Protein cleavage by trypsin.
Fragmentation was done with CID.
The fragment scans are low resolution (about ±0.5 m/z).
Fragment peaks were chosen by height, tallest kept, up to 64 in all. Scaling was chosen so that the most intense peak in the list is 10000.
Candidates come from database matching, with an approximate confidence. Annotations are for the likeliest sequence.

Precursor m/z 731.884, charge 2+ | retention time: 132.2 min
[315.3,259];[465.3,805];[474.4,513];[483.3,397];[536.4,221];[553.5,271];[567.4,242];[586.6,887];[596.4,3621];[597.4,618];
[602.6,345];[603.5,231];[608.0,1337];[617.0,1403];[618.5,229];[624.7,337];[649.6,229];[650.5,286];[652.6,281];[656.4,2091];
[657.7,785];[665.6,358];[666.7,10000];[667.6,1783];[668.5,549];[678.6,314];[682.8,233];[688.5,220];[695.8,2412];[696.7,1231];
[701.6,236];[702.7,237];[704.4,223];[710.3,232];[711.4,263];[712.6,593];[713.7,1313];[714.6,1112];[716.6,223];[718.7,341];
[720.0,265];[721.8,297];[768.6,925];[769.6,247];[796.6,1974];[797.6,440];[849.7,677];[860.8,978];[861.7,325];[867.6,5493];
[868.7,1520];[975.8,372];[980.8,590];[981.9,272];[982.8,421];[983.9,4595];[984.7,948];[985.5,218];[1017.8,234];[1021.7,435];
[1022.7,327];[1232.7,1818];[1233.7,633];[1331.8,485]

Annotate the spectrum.
796.6  y7
867.6  y8
980.8  y9
315.3  b2
483.3  b4
667.6  b6
768.6  b7
982.8  b9
1232.7  b11
1331.8  b12
465.3  b4-H2O
649.6  b6-H2O
650.5  b6-NH3
596.4  y5 or b5
668.5  b6 M+1
769.6  b7 M+1
797.6  y7 M+1
868.7  y8 M+1
981.9  y9 M+1
1233.7  b11 M+1

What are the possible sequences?
WQPAIATVDSYVI
How sure: 0.99